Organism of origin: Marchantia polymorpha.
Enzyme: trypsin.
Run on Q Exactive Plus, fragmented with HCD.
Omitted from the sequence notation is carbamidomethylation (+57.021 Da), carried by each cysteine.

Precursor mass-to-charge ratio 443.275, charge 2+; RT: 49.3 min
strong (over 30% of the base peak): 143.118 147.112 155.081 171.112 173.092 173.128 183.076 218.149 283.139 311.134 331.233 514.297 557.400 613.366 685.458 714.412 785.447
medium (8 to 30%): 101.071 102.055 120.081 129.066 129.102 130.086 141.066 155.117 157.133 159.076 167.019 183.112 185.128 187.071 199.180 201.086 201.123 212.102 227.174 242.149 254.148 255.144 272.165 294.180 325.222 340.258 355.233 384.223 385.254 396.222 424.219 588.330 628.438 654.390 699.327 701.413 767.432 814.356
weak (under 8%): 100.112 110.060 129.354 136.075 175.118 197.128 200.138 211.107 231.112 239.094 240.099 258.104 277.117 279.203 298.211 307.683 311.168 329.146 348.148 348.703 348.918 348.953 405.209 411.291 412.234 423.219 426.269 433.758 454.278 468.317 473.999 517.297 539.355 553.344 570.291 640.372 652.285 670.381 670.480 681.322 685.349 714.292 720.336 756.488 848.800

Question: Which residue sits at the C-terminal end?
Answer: Lysine, K.

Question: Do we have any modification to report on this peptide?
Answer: Nope.

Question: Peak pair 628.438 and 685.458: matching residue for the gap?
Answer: Between the peaks lies a gap of 57.020, matching glycine (G), for which the residue mass is 57.021.

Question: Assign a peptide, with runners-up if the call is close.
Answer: EAGALILAK
Assignment confidence: confident, 99%

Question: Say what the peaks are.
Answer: 102.055 = a1; 129.102 = y1-H2O; 130.086 = y1-NH3; 147.112 = y1; 173.092 = a2; 183.076 = b2-H2O; 200.138 = y2-H2O; 201.086 = b2; 201.123 = y2-NH3; 218.149 = y2; 240.099 = b3-H2O; 242.149 = internal GAL; 279.203 = y5^2; 298.211 = internal ALI; 311.134 = b4-H2O; 329.146 = b4; 331.233 = y3; 340.258 = internal LIL; 355.233 = internal GALI; 424.219 = b5-H2O; 557.400 = y5; 628.438 = y6; 685.458 = y7; 756.488 = y8